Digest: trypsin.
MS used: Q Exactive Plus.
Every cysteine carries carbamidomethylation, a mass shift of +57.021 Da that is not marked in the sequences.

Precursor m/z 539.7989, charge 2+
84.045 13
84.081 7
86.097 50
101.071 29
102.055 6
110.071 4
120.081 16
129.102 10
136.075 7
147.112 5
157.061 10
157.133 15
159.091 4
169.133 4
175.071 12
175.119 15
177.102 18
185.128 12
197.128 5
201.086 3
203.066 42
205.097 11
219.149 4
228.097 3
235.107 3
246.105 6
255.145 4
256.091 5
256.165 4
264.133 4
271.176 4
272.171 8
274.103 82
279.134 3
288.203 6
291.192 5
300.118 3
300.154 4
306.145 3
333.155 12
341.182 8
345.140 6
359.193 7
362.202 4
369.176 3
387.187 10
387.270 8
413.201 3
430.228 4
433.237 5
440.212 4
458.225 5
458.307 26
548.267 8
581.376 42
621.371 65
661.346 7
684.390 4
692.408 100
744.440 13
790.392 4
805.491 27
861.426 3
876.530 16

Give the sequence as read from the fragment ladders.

The precursor is at m/z 539.7989, its charge is 2+, and its neutral mass is 1077.583 Da.

y series (read from the C-terminus; start 19.018, water plus a proton):
y1 175.119: +156.101 = R
y2 288.203: +113.084 = L/I
y3 387.270: +99.067 = V
y4 458.307: +71.037 = A
y5 621.371: +163.064 = Y
y6 692.408: +71.037 = A
y7 805.491: +113.083 = L/I
y8 876.530: +71.039 = A
From the final y ion to the full peptide (MH+): 202.06 = maybe A + M, or D + S; order not shown

b-ion ladder, read starting at the N-terminus, from a single proton (1.007):
b2 203.066: +202.059 = maybe A + M, or D + S; order not shown
b3 274.103: +71.037 = A
b4 387.187: +113.084 = L/I
b5 458.225: +71.038 = A

Reading, N- to C-terminus: [202.059 Da]ALAYAVLR (unresolved stretches are given as masses). I and L are not distinguished.

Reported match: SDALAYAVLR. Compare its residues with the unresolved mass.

202.059: SD, 202.059 by calculation
Peptide mass: 1077.582 Da (calculated).

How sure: near certain
Peak assignments:
m/z 86.097: imm. L/I
m/z 136.075: imm. Y
m/z 157.133: internal AL-CO
m/z 175.071: a2
m/z 175.119: y1
m/z 185.128: internal AL
m/z 203.066: b2
m/z 235.107: internal AY
m/z 246.105: a3
m/z 256.091: b3-H2O
m/z 256.165: internal ALA
m/z 271.176: y2-NH3
m/z 274.103: b3
m/z 288.203: y2
m/z 300.154: internal DAL
m/z 306.145: internal AYA
m/z 359.193: a4
m/z 369.176: b4-H2O
m/z 387.187: b4
m/z 387.270: y3
m/z 430.228: a5
m/z 440.212: b5-H2O
m/z 458.225: b5
m/z 458.307: y4
m/z 621.371: y5
m/z 692.408: y6
m/z 805.491: y7
m/z 876.530: y8